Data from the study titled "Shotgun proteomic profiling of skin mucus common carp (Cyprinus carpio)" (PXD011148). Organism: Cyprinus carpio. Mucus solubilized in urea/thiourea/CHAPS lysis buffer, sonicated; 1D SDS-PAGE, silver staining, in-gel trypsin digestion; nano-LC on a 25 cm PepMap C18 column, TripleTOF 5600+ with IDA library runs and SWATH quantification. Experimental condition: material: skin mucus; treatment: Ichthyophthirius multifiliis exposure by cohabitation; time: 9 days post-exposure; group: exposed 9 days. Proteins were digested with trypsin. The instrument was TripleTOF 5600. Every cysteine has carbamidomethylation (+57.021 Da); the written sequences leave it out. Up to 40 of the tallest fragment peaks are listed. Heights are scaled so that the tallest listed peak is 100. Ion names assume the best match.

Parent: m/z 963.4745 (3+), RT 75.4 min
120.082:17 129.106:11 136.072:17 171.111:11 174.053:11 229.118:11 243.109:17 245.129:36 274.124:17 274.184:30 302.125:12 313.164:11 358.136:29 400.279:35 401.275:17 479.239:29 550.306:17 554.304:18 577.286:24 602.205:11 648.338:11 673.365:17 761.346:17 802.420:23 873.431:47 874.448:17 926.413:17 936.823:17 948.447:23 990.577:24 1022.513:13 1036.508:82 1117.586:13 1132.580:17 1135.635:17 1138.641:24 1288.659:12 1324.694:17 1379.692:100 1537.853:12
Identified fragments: y(2) at 274.184, y(6) at 673.365, y(7) at 802.420, y(8) at 873.431, y(9) at 1036.508, y(12) at 1379.692, b(2) at 171.111, b(10) at 1132.580, imm(F) at 120.082
Proposed sequence: AVYEQKVDAQYDVPFVYAEVNADVR
Assignment confidence: very likely, 90%
Alternatives: none found
Mods: none
Theoretical neutral mass: 2887.4028 Da
Bonds covered: 8 of 24
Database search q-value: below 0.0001
Order not shown by the fragments: A1-V2, Y3-Q10, Y11-V13, P14-V16, V20-D23, V24-R25